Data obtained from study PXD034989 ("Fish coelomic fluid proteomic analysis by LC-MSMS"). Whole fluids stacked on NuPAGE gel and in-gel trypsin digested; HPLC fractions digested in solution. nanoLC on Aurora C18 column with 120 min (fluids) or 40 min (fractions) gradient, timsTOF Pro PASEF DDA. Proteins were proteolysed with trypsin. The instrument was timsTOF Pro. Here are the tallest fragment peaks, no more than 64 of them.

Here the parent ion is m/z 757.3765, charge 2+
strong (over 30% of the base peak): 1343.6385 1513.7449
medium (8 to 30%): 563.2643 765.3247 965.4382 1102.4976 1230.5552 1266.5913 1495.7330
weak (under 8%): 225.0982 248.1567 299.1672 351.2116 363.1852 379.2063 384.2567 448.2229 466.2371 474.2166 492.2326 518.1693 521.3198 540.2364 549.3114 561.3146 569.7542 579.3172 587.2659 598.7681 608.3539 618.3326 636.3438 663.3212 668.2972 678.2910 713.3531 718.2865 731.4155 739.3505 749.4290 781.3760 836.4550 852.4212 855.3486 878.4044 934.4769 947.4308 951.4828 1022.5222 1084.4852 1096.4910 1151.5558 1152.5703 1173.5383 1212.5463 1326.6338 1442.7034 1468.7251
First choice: AVLGAHSLSDAEDTK (prob. 99%)
Error: -2.3 ppm
Matched intensity: 83%
Cleavages seen: 13 of 14
Peak labels:
mz,ion
248.1567,y2+
363.1852,y3+
492.2326,y4+
563.2643,y5+
678.2910,y6+
765.3247,y7+
878.4044,y8+
965.4382,y9+
1102.4976,y10+
1173.5383,y11+
587.2659,y11++
1230.5552,y12+
1343.6385,y13+
1442.7034,y14+
549.3114,b6+
636.3438,b7+
749.4290,b8+
836.4550,b9+
951.4828,b10+
1022.5222,b11+
1151.5558,b12+
1266.5913,b13+
474.2166,y4-H2O+
947.4308,y9-H2O+
1084.4852,y10-H2O+
1212.5463,y12-H2O+
663.3212,y13-H2O++
618.3326,b7-H2O+
731.4155,b8-H2O+
521.3198,a6+
1513.7449,prec+
225.0982,internal-HS
379.2063,internal-LGAH